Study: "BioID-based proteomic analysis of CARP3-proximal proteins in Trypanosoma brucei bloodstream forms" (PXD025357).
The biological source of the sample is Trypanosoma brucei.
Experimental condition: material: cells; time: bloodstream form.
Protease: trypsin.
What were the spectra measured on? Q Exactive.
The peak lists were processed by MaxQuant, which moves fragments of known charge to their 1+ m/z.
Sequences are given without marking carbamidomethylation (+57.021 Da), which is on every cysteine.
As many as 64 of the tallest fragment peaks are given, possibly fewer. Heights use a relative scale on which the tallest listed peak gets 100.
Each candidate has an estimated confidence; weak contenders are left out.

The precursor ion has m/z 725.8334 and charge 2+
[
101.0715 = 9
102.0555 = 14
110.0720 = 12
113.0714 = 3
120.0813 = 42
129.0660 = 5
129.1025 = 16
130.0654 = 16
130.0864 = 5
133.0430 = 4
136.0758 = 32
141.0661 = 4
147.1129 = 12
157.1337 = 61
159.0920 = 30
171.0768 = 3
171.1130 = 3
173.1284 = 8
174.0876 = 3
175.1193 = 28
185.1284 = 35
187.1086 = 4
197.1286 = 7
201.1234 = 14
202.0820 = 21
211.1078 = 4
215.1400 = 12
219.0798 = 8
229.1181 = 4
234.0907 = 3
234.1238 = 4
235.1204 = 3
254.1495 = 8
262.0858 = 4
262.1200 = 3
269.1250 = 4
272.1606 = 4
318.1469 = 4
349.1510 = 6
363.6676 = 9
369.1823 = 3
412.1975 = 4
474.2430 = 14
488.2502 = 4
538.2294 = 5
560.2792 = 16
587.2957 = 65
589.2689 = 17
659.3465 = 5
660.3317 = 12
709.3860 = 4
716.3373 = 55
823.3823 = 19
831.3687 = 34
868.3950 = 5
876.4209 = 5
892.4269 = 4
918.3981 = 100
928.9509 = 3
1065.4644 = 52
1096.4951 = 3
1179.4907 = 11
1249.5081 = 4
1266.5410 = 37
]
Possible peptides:
1) ALSNFSDEPWER 0.99
Modified residues: none; Molecular formula: C64H91N17O22; Calculated mass: 1449.6525 Da; Mass error: -0.1 ppm; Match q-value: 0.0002; Stretches of unproven order: A1-L2, P9-E11
Peak labels: y1 at 175.1193 | y4 at 587.2957 | y5 at 716.3373 | y6 at 831.3687 | y7 at 918.3981 | y8 at 1065.4644 | y10 at 1266.5410 | b2 at 185.1284 | b3 at 272.1606 | y10-NH3 at 1249.5081 | b3-H2O at 254.1495 | a2 at 157.1337 | internal-LS-CO at 173.1284 | internal-SN-CO at 174.0876 | internal-LS at 201.1234 | internal-SN at 202.0820 | internal-NF-CO at 234.1238 | internal-NF at 262.1200 | internal-SNF at 349.1510 | Imm-E at 102.0555 | Imm-F at 120.0813 | Imm-W at 159.0920